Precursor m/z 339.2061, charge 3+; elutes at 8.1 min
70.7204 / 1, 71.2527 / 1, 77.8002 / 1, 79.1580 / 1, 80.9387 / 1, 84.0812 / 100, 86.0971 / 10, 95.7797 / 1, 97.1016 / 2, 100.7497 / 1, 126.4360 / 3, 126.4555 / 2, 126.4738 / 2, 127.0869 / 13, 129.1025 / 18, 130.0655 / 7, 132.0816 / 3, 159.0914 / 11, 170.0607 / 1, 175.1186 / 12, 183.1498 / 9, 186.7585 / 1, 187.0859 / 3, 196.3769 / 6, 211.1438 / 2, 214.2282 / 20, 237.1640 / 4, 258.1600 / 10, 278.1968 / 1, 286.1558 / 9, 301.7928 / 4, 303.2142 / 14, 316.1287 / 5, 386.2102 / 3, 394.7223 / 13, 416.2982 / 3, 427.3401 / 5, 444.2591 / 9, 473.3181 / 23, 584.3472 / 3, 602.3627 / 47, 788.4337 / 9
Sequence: KVWEGLKR
Conf.: 0.99
Next best: n/a
Molecular formula: C47H78N14O11 | Calculated monoisotopic mass: 1014.5974 Da | Share of listed intensity explained: 72% | Bond coverage: 7 of 7 | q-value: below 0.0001 | Protein: Acyl-CoA dehydrogenase/oxidase C-terminal domain-containing protein (SMACR_04369, A0A8S8ZDQ1) | Protein positions: 422-429 | Observed mass: 1014.596 Da | Stretches of unproven order: none
Ion assignments:
m/z 84.08: Imm-K-NH3
m/z 86.10: Imm-L/I
m/z 159.09: Imm-W
m/z 175.12: y1
m/z 211.14: b2-NH3
m/z 237.16: y4^2
m/z 258.16: internal-VW-CO
m/z 286.16: internal-VW
m/z 303.21: y2
m/z 316.13: internal-WE
m/z 386.21: y6-NH3^2
m/z 394.72: y6^2
m/z 416.30: y3
m/z 444.26: y7^2
m/z 473.32: y4
m/z 584.35: y5-H2O
m/z 602.36: y5
m/z 788.43: y6

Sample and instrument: Species of origin: Sordaria macrospora. Sample details: strain: R19027 (wild type); genotype: wild type; genome: PRJNA391581; material: mycelium; time: 7 days; medium: BMM liquid medium; method: trypsin digestion, pH 8. Peptides were produced with trypsin as the protease.